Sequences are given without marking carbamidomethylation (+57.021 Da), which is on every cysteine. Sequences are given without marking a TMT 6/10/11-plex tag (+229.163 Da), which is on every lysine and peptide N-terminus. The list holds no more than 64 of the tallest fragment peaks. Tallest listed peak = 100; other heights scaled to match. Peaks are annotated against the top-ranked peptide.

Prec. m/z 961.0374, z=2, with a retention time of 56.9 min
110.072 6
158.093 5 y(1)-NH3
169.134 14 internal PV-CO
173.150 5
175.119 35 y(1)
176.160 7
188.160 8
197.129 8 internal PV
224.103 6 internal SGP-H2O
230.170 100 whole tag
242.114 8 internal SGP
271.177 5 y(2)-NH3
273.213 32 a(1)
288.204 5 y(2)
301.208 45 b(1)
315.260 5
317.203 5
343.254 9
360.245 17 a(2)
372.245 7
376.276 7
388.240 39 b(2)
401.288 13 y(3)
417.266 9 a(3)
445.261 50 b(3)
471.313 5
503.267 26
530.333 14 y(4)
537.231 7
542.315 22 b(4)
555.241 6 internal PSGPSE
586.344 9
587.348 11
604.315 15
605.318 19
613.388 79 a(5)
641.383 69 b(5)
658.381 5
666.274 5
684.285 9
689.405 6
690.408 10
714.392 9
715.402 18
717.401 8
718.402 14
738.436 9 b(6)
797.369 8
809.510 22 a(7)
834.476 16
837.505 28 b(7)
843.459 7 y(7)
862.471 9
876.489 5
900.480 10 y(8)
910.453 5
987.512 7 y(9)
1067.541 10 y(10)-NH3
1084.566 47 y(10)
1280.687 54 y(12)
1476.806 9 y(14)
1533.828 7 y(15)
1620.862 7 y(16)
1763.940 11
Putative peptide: ASGPVPVPSGPSEELLR
Estimated confidence: 99%
Not ruled out: nothing close
Monoisotopic mass: 1920.0519 Da | Mass error: +4.3 ppm | Cleavages seen: 14 of 16 | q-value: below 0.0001 | Source protein: EMILIN-1 (Emilin1, Q99K41) | Position in protein: 277-293 | Observed mass: 1920.060 Da | Order not fixed by the main ion series: P11-E13

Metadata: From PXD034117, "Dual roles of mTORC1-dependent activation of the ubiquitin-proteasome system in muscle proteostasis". The sample derives from Mus musculus. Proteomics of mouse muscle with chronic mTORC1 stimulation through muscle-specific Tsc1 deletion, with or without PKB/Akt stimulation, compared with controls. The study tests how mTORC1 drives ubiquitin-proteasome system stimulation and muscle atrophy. Sample conditions: material: skeletal muscle. The proteins were cleaved with trypsin. MS/MS acquired on Q Exactive HF.